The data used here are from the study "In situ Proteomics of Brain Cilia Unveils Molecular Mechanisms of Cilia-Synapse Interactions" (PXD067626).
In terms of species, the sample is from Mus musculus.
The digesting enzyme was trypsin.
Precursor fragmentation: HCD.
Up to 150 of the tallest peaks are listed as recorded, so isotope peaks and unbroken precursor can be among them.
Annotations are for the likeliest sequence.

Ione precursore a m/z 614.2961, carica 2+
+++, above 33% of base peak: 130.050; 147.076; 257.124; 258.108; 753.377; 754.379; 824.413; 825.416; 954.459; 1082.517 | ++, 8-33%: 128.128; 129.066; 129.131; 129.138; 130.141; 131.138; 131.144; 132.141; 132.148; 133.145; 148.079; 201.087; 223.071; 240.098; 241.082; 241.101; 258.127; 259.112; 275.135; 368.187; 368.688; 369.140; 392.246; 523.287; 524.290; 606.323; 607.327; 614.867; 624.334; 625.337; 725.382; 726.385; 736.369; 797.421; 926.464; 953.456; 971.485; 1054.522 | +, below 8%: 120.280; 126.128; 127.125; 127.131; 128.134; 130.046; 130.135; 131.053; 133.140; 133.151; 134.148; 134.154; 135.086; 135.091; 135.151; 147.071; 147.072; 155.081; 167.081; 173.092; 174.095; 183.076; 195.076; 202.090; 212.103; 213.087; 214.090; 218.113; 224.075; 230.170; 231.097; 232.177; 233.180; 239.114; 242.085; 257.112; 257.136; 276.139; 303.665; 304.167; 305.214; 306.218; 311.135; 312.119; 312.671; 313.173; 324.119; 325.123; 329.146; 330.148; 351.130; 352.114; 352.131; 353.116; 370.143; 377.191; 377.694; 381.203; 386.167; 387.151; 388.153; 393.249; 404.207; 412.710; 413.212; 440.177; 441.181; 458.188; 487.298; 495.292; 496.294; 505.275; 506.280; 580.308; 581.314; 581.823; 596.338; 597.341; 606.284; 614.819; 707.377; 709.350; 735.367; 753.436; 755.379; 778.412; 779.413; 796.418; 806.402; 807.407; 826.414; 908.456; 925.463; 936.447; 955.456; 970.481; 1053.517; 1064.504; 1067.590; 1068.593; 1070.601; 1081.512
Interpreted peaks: y1 +Q at 147.076; y2 +Q at 275.135; b1 +[TMTpro]-S at 392.246; b2 +M at 523.287; b3 +T at 624.334; b4 +E at 753.377; b5 +A at 824.413; b6 +E at 953.456; b7 +Q at 1081.512; y1-H2O at 129.066; y2-H2O at 257.124; y2-NH3 at 258.108; y3-H2O at 386.167; y3-NH3 at 387.151; y4-NH3 at 458.188; b2-H2O at 505.275; b3-H2O at 606.323; b4-H2O at 735.367; b5-H2O at 806.402; a2 at 495.292; a3 at 596.338; a4 at 725.382; a5 at 796.418; a6 at 925.463; a7 at 1053.517; internal AEQ-H2O at 311.135; internal AEQ at 329.146; intact tag at 305.214; reporter at 126.128; reporter at 127.125; reporter at 127.131; reporter at 128.128; reporter at 128.134; reporter at 129.131; reporter at 129.138; reporter at 130.135; reporter at 130.141; reporter at 131.138; reporter at 131.144; reporter at 132.141; reporter at 132.148; reporter at 133.140; reporter at 133.145; reporter at 133.151; reporter at 134.148; reporter at 134.154; reporter at 135.151; y1 iso1 at 148.079; y2-H2O iso1 at 258.127; y2-NH3 iso1 at 259.112; y2 iso1 at 276.139; intact tag iso1 at 306.218; y3-NH3 iso1 at 388.153; b1 iso1 at 393.249; b2 iso1 at 524.290; a3 iso1 at 597.341; b3-H2O iso1 at 607.327
Interpretation: [TMTpro]-SMTEAEQQ
Confidence: confident
Other possibilities: n/a
PTMs: a TMTpro tag on the N-terminus; Error: +0.2 ppm; Share of listed intensity explained: 47%; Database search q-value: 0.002; Protein: Creatine kinase B-type (Ckb, Q04447); Residues: 178-185; Protein's organism: Mus musculus; Specificity: one end was not made by the enzyme; Stretches of unproven order: none